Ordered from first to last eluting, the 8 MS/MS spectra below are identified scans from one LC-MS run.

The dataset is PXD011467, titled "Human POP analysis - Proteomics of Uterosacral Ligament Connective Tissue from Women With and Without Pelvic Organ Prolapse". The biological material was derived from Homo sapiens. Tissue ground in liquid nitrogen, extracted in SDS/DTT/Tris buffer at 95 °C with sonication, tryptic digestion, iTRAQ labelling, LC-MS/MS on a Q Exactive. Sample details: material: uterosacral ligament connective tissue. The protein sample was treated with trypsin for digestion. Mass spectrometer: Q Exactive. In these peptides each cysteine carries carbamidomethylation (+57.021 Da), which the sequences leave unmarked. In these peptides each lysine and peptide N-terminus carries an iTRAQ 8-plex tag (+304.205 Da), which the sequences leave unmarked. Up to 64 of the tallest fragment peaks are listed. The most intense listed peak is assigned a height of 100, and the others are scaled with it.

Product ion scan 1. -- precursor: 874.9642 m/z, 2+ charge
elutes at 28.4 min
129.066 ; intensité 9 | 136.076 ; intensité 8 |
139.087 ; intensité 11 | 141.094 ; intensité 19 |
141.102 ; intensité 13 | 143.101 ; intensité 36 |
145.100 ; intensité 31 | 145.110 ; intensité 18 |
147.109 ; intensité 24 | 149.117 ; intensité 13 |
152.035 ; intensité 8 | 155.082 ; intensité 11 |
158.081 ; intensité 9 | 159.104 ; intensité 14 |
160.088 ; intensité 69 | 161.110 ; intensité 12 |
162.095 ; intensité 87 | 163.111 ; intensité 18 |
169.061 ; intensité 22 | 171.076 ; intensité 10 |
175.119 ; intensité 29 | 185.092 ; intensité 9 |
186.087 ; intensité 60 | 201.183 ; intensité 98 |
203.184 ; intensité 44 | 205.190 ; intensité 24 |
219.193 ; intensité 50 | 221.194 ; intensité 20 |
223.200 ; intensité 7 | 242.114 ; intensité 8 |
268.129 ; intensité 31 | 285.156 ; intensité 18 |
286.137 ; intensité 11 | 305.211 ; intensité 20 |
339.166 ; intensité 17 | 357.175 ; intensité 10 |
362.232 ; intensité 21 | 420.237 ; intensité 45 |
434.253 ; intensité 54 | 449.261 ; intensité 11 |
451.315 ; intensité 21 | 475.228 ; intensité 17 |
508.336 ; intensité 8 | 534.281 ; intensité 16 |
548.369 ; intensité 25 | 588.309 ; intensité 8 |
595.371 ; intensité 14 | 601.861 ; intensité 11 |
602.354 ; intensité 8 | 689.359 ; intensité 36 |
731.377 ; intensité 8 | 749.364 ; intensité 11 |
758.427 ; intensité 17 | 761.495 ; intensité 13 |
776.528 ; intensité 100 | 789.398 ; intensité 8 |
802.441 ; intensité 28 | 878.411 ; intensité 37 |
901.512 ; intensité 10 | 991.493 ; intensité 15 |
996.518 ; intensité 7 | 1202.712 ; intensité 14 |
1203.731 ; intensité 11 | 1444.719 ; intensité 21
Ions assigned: [(451.315, "y1"), (508.336, "y2"), (595.371, "y3"), (758.427, "y4"), (420.237, "b1"), (534.281, "b2"), (749.364, "b4"), (878.411, "b5"), (991.493, "b6"), (136.076, "Y immonium"), (305.211, "whole tag")]
Peptide: DNTNEIYSGK
ID confidence: probable, 90%
Could also be: none in contention
Modified residues: only the fixed ones
Share of listed intensity explained: 14%
Cleavages seen: 8 of 9
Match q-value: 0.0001
Species: Homo sapiens

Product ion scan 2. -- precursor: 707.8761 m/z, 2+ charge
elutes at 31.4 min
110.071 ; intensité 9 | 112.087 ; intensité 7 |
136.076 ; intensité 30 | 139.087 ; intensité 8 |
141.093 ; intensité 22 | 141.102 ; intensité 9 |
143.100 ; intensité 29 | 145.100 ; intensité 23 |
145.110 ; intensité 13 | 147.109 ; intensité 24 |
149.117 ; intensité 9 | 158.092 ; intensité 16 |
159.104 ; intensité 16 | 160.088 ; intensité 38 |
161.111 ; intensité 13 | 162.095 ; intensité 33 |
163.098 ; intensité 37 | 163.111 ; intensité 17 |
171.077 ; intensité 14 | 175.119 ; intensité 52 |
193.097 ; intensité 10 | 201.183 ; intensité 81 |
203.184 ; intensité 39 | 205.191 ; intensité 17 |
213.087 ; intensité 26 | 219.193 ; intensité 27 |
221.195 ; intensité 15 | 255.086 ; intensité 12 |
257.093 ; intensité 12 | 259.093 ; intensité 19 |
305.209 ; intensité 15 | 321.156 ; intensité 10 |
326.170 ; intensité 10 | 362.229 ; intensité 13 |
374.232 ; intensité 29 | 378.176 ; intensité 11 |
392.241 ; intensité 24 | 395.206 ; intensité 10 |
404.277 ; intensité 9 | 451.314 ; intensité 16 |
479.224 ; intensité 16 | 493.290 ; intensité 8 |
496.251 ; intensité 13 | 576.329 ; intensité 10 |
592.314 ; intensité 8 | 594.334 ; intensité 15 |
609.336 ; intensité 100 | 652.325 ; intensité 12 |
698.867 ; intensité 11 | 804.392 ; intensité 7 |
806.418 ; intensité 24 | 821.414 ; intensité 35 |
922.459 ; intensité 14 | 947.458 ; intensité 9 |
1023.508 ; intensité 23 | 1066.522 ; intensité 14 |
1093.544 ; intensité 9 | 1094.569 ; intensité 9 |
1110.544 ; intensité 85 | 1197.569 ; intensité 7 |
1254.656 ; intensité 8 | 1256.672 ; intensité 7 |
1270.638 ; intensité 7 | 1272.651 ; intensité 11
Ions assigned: [(175.119, "y1"), (395.206, "y3"), (496.251, "y4"), (609.336, "y5"), (821.414, "y7"), (922.459, "y8"), (1023.508, "y9"), (392.241, "b1"), (493.290, "b2"), (594.334, "b3"), (806.418, "b5"), (158.092, "y1-NH3"), (321.156, "y2-NH3"), (378.176, "y3-NH3"), (479.224, "y4-NH3"), (592.314, "y5-NH3"), (804.392, "y7-NH3"), (576.329, "b3-H2O"), (698.867, "p-H2O²⁺"), (326.170, "int. PDI"), (112.087, "R-NH3 immonium"), (136.076, "Y immonium")]
Peptide: STTPDITGYR
ID confidence: secure, 99%
Could also be: none in contention
Modified residues: only the fixed ones
Share of listed intensity explained: 35%
Cleavages seen: 7 of 9
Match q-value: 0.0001
Species: Homo sapiens

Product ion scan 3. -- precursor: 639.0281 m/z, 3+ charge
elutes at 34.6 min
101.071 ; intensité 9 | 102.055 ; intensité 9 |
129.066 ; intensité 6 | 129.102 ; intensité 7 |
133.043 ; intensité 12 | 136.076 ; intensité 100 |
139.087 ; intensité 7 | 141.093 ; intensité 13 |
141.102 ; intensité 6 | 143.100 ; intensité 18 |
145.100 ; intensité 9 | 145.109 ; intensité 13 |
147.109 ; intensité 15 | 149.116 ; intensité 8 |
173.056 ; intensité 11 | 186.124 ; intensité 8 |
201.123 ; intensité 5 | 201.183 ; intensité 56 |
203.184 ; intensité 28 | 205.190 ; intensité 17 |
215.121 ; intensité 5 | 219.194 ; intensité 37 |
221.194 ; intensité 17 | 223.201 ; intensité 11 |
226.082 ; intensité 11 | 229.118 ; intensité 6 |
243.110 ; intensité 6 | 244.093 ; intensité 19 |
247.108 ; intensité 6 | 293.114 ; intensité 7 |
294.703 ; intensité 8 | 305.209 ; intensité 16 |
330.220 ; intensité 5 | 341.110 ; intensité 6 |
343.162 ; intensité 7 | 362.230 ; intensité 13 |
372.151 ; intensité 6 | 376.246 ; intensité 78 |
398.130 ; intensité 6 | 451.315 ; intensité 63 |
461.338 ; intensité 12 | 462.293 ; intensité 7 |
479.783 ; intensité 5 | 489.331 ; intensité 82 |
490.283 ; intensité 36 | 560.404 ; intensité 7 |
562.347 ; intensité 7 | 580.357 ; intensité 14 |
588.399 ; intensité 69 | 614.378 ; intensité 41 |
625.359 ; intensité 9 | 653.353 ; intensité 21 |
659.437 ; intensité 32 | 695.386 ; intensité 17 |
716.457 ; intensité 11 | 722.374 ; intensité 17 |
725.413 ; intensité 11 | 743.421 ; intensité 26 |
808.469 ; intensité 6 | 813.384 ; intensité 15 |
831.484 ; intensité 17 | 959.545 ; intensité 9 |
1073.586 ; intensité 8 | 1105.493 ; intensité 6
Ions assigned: [(451.315, "y1"), (614.378, "y2"), (743.421, "y3"), (376.246, "b1"), (489.331, "b2"), (588.399, "b3"), (659.437, "b4"), (716.457, "b5"), (831.484, "b6"), (959.545, "b7"), (1073.586, "b8"), (725.413, "y3-H2O"), (461.338, "a2"), (560.404, "a3"), (129.066, "int. AG"), (173.056, "int. GD"), (201.123, "int. VE-CO"), (229.118, "int. VE"), (243.110, "int. QN"), (244.093, "int. DQ"), (293.114, "int. EY"), (343.162, "int. NVE"), (372.151, "int. AGDQ"), (101.071, "Q immonium"), (102.055, "E immonium"), (136.076, "Y immonium"), (305.209, "whole tag")]
Peptide: AIVAGDQNVEYK
ID confidence: secure, 99%
Could also be: none in contention
Modified residues: only the fixed ones
Share of listed intensity explained: 57%
Cleavages seen: 11 of 11
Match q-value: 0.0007
Species: Homo sapiens

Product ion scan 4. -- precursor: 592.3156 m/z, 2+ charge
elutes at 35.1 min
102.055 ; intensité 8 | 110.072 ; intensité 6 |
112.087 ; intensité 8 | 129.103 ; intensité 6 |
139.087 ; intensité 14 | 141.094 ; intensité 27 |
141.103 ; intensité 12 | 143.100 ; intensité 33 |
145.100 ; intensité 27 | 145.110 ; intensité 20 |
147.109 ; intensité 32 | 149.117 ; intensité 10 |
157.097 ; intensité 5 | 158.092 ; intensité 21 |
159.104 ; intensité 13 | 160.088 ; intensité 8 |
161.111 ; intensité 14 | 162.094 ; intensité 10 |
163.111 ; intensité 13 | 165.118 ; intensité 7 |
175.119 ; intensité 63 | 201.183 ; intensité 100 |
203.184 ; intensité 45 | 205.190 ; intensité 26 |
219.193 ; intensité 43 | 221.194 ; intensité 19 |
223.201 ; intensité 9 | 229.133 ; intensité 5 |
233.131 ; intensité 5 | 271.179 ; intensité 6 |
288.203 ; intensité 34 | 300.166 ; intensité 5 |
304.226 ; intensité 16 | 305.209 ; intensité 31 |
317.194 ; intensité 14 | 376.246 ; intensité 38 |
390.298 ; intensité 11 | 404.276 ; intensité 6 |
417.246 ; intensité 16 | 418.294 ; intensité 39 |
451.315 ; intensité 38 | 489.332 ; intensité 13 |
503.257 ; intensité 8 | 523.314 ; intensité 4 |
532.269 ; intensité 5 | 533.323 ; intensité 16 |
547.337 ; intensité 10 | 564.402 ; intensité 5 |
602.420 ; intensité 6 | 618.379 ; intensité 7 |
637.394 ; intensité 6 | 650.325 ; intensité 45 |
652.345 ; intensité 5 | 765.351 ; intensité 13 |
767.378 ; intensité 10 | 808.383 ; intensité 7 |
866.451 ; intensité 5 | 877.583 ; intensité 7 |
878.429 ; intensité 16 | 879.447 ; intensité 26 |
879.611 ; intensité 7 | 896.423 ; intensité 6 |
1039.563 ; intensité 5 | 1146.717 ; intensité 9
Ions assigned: [(175.119, "y1"), (288.203, "y2"), (417.246, "y3"), (532.269, "y4"), (808.383, "y6"), (376.246, "b1"), (523.314, "b2"), (652.345, "b3"), (767.378, "b4"), (896.423, "b5"), (158.092, "y1-NH3"), (271.179, "y2-NH3"), (878.429, "b5-H2O"), (102.055, "E immonium"), (112.087, "R-NH3 immonium"), (305.209, "whole tag")]
Peptide: AFEDELR
ID confidence: secure, 99%
Could also be: none in contention
Modified residues: only the fixed ones
Share of listed intensity explained: 25%
Cleavages seen: 6 of 6
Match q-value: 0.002
Species: Homo sapiens
Probably co-isolated: IDFGEAAR (2+), giving y3 317.194, y5 503.257, b2 533.323, y6 650.325, y7 765.351, b5 866.451

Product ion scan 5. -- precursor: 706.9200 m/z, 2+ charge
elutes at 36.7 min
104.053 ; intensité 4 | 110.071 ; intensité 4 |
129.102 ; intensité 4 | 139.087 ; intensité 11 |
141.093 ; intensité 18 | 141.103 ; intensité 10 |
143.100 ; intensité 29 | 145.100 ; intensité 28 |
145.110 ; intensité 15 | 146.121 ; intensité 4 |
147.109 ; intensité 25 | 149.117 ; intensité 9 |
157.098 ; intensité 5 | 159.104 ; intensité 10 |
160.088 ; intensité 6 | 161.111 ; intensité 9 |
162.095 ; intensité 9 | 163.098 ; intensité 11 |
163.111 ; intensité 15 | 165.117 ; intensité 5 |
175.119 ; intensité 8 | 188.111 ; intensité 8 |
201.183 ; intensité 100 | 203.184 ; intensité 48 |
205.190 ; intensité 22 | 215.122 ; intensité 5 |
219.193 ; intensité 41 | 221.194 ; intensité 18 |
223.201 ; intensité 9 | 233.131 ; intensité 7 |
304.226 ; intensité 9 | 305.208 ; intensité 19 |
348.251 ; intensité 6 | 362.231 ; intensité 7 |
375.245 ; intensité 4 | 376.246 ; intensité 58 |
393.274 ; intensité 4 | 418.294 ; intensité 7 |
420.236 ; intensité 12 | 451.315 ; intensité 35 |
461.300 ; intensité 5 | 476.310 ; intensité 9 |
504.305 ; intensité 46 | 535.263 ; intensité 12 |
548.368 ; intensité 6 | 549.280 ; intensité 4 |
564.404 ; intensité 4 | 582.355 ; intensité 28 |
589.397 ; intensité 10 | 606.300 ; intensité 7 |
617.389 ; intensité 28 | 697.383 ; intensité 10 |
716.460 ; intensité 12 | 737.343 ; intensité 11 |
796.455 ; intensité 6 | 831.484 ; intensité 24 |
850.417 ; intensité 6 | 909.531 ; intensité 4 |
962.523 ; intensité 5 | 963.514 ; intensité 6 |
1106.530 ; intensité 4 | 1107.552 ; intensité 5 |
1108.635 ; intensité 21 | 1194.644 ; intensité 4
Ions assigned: [(451.315, "y1"), (582.355, "y2"), (697.383, "y3"), (796.455, "y4"), (909.531, "y5"), (376.246, "b1"), (504.305, "b2"), (617.389, "b3"), (716.460, "b4"), (831.484, "b5"), (962.523, "b6"), (348.251, "a1"), (476.310, "a2"), (589.397, "a3"), (104.053, "M immonium"), (305.208, "whole tag")]
Peptide: AQLVDMK
ID confidence: secure, 99%
Could also be: none in contention
Modified residues: only the fixed ones
Share of listed intensity explained: 32%
Cleavages seen: 6 of 6
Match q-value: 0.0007
Species: Homo sapiens

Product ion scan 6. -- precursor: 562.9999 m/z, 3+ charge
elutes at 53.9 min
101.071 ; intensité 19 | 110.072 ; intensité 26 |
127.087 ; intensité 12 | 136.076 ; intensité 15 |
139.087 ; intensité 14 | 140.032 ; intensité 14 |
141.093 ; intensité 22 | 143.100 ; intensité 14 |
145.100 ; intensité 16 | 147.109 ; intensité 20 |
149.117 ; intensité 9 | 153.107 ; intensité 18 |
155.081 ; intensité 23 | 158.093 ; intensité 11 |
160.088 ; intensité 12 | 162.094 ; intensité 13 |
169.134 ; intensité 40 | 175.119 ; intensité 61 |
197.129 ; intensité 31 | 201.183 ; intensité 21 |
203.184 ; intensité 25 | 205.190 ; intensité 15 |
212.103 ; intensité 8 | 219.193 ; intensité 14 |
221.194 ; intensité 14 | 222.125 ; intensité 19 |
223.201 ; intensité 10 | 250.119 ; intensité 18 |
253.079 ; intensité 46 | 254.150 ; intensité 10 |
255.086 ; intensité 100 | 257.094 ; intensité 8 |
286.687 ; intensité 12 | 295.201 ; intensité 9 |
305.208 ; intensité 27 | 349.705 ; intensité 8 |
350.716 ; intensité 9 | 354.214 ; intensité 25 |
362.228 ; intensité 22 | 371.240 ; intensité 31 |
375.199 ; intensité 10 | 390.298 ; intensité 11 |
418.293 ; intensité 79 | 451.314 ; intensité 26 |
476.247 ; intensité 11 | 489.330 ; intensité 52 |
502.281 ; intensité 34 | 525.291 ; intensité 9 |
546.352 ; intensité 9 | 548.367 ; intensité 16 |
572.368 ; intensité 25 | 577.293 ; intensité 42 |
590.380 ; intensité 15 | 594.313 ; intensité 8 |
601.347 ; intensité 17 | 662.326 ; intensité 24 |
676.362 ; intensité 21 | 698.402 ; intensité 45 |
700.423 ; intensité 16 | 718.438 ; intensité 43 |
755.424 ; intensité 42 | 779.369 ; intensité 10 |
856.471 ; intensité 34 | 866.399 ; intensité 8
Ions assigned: [(175.119, "y1"), (371.240, "y3"), (502.281, "y4"), (601.347, "y5"), (698.402, "y6"), (349.705, "y6²⁺"), (755.424, "y7"), (856.471, "y8"), (418.293, "b1"), (489.330, "b2"), (590.380, "b3"), (718.438, "b4"), (158.093, "y1-NH3"), (354.214, "y3-NH3"), (572.368, "b3-H2O"), (700.423, "b4-H2O"), (390.298, "a1"), (254.150, "int. GPV"), (101.071, "Q immonium")]
Peptide: LATQLTGPVMPVR
ID confidence: secure, 99%
Could also be: none in contention
Modified residues: only the fixed ones
Share of listed intensity explained: 40%
Cleavages seen: 11 of 12
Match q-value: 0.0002
Species: Homo sapiens

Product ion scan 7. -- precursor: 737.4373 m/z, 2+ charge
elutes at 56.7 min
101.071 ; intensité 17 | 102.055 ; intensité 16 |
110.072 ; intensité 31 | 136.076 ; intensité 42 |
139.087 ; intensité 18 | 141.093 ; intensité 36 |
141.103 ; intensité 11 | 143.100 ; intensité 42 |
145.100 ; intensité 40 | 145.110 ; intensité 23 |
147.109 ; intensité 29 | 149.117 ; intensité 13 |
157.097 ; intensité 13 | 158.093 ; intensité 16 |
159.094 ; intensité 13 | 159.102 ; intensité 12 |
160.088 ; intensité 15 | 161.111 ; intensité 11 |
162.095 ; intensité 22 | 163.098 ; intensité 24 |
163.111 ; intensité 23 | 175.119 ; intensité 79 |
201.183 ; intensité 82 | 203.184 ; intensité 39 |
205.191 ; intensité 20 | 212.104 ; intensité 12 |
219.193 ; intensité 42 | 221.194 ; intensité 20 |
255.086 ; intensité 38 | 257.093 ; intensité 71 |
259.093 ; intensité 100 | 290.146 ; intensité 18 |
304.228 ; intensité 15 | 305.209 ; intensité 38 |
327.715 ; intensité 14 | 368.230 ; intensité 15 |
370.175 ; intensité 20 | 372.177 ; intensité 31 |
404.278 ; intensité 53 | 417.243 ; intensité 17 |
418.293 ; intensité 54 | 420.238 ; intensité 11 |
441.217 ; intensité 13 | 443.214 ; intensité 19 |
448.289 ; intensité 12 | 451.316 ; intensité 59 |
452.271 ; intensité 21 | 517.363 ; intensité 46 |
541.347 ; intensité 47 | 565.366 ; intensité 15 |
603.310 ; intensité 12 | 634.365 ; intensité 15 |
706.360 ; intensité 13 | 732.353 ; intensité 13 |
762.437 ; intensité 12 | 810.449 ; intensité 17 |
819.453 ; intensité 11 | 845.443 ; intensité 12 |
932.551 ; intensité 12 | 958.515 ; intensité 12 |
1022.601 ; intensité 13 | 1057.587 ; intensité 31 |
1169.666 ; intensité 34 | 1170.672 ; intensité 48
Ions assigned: [(175.119, "y1"), (541.347, "y5"), (810.449, "y8"), (1022.601, "y10"), (565.366, "b2"), (158.093, "y1-NH3"), (368.230, "y3-NH3")]
Peptide: FLVGPDGVPLR
ID confidence: probable, 90%
Could also be: none in contention
Modified residues: only the fixed ones
Share of listed intensity explained: 12%
Cleavages seen: 5 of 10
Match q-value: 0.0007
Species: Homo sapiens

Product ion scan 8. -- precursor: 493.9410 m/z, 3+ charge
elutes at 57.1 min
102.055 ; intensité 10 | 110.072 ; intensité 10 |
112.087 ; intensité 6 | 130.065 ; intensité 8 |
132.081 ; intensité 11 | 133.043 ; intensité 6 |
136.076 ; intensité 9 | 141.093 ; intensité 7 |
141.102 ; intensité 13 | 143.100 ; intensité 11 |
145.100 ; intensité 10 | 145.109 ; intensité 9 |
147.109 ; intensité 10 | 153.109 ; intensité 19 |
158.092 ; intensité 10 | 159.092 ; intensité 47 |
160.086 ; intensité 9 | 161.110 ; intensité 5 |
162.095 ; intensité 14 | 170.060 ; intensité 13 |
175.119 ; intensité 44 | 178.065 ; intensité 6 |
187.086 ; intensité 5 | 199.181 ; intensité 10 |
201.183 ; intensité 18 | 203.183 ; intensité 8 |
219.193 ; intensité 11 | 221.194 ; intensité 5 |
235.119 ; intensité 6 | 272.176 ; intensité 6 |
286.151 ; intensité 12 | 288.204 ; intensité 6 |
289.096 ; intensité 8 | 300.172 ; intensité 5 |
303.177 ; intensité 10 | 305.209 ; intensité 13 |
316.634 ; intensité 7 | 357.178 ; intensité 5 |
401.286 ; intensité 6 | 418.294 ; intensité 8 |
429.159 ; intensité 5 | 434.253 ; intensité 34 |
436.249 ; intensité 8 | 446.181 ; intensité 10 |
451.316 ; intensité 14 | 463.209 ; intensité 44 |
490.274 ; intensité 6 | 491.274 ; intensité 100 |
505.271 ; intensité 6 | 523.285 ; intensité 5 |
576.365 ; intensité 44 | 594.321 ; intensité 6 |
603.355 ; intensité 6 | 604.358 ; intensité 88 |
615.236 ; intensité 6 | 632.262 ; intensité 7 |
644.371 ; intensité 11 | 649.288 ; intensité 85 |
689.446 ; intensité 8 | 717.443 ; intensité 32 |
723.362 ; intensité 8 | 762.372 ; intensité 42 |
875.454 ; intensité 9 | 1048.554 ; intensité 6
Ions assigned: [(175.119, "y1"), (288.204, "y2"), (401.286, "y3"), (644.371, "y5"), (436.249, "b1"), (523.285, "b2"), (594.321, "b3"), (723.362, "b4"), (158.092, "y1-NH3"), (505.271, "b2-H2O"), (102.055, "E immonium"), (112.087, "R-NH3 immonium")]
Peptide: MSAEINEIIR
ID confidence: probable, 90%
Could also be: none in contention
Modified residues: only the fixed ones
Share of listed intensity explained: 12%
Cleavages seen: 8 of 9
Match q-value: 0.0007
Species: Homo sapiens
Probably co-isolated: EGLLLWCQR (3+), giving y2 303.177, y3 463.209, b2 491.274, b3 604.358, y4 649.288, b4 717.443, y5 762.372, y6 875.454